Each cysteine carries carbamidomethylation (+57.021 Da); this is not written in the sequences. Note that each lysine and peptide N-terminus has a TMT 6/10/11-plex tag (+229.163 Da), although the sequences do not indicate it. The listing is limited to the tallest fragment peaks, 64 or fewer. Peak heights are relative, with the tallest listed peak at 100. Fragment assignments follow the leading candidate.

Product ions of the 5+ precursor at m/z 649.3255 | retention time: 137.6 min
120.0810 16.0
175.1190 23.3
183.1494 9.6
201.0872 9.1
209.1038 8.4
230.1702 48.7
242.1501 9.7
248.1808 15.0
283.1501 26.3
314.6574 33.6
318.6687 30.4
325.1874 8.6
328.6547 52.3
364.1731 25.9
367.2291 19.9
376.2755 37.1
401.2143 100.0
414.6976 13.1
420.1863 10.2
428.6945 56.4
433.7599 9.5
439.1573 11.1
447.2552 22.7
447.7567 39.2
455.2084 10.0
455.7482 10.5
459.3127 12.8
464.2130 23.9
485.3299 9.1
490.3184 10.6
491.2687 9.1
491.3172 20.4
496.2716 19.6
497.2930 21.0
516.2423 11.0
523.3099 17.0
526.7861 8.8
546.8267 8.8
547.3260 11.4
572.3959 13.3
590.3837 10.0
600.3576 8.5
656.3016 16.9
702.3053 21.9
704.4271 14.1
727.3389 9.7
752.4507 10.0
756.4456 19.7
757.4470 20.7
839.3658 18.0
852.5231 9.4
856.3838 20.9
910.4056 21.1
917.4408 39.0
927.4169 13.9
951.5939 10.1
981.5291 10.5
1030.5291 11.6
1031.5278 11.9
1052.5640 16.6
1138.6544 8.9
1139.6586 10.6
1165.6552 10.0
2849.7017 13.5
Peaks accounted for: 401.2143 is y3, 428.6945 is b5++, 328.6547 is b3++, 230.1702 is cleaved tag, 364.1731 is b4++, 464.2130 is b6++, 175.1190 is y1, 702.3053 is y6, 910.4056 is y8, 856.3838 is b5, 367.2291 is b1, 496.2716 is b2, 839.3658 is y7, 656.3016 is b3, 927.4169 is b6, 439.1573 is internal-HADD, 516.2423 is y4, 420.1863 is y7++, 455.2084 is b6-H2O++, 242.1501 is internal-ALG, 727.3389 is b4
Candidate peptides: {"HECAEALGAIARPACLAALQAHADDPER": "strong"}
Modifications: only the fixed ones; Elemental formula: C133[13C]4H221N42[15N]O44S2; Monoisotopic mass: 3241.5924 Da; Mass error: -0.4 ppm; Matched intensity: 45%; Bond coverage: 12 of 27; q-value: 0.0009; From protein: Deoxyhypusine hydroxylase (DOHH, Q9BU89); Order taken from the database: L7-Q20, A23-D24, P26-E27

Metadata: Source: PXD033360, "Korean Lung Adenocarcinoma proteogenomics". The sample under study is from Homo sapiens. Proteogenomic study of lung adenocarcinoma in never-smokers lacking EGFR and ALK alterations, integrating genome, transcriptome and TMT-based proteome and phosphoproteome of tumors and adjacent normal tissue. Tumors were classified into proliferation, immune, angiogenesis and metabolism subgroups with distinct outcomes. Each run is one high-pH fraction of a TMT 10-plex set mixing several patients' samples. Protease: trypsin. The peptide ions were fragmented by HCD; the mass spectrometer was Q Exactive.